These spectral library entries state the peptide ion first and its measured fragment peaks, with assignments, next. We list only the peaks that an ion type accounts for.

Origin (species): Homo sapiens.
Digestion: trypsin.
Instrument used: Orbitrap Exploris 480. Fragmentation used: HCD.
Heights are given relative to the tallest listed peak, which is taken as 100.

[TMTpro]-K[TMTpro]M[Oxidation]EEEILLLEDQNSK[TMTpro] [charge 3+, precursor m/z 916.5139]
'305.214','18' "cleaved tag"
'451.319','30' "y1"
'538.351','29' "y2"
'571.821','7' "b4++"
'636.342','58' "b5++"
'652.393','33' "y3"
'692.884','73' "b6++"
'749.426','100' "b7++"
'763.425','17' "y4-NH3"
'780.452','29' "y4"
'805.968','48' "b8++"
'862.509','7' "b9++"
'878.451','6' "y5-NH3"
'895.474','37' "y5"
'1006.510','9' "y6-H2O"
'1007.495','6' "y6-NH3"
'1024.520','43' "y6"
'1137.604','28' "y7"
'1207.679','6' "b5-CH4SO"
'1250.688','22' "y8"
'1271.676','6' "b5"
'1320.764','7' "b6-CH4SO"
'1363.771','9' "y9"
'1384.759','6' "b6"
'1433.849','6' "b7-CH4SO"
Reliability: 99%